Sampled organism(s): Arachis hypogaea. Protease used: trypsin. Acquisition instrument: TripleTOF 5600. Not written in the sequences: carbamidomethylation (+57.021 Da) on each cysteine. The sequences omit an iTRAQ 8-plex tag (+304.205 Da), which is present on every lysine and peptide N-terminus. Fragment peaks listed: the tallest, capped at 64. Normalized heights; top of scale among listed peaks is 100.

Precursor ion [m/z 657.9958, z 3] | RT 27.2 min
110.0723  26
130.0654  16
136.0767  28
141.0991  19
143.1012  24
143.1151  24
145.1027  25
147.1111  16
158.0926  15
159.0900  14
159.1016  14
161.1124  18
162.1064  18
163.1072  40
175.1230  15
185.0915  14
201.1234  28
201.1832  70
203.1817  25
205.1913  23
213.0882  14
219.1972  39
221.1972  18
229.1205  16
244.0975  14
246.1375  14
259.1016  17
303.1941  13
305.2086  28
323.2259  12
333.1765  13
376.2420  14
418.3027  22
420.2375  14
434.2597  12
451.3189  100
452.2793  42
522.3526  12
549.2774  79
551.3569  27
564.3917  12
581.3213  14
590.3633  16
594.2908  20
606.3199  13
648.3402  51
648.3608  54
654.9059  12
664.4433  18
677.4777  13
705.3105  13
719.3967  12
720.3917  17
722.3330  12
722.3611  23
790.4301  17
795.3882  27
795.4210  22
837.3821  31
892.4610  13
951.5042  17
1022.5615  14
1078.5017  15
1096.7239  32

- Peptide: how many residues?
  16 amino acid residues.

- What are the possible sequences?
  {"EDVFVGAIDQGTSSSR": "near certain"}

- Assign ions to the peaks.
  {"175.1230": "y1", "594.2908": "y6", "722.3330": "y7", "837.3821": "y8", "1078.5017": "y11", "434.2597": "b1", "549.2774": "b2", "648.3608": "b3", "795.4210": "b4", "951.5042": "b6", "1022.5615": "b7", "158.0926": "y1-NH3", "705.3105": "y7-NH3"}

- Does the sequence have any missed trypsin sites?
  Missed sites: 0.

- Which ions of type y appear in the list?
  y1, y6, y7, y8 and y11.

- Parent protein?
  glycerol kinase (Ahy_B09g095669, A0A444XFP2), residues 4 to 19.

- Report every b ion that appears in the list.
  b1, b2, b3, b4, b6 and b7.